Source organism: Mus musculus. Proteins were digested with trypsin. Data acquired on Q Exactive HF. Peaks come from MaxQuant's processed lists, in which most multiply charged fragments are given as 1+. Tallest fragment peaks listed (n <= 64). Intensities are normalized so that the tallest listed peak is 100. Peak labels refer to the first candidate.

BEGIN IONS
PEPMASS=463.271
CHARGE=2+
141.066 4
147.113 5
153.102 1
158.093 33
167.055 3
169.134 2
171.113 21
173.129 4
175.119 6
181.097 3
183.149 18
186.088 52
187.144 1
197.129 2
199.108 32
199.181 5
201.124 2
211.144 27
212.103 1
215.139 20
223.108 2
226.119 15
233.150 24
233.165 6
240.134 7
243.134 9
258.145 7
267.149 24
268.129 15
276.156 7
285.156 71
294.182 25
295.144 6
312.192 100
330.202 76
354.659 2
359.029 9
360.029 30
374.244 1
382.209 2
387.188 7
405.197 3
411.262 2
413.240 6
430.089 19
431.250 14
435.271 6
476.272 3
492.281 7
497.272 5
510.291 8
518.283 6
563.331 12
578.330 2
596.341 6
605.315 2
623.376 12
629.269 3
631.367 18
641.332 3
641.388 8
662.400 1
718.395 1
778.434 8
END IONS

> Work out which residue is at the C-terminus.
Leucine or isoleucine (L/I).

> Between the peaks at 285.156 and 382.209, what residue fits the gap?
Observed 97.053, residue mass 97.053, matched to proline (P).

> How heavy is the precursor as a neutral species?
The expression (m/z − 1.00728) × 2 evaluates to 924.527 Da.

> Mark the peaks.
233.150: y2, 330.202: y3, 431.250: y4, 641.388: y6, 186.088: b2, 285.156: b3, 382.209: b4, 596.341: b6, 215.139: y2-18, 312.192: y3-18, 413.240: y4-18, 623.376: y6-18, 267.149: b3-18, 268.129: b3-17, 578.330: b6-18, 158.093: a2, 169.134: internal VP-28, 171.113: internal AV, 181.097: internal TP-18, 183.149: internal PI-28, 197.129: internal VP, 199.108: internal TP, 211.144: internal PI, 411.262: internal VPIT, 510.291: internal PITPT

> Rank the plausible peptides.
NAVPITPTL
Certainty: confident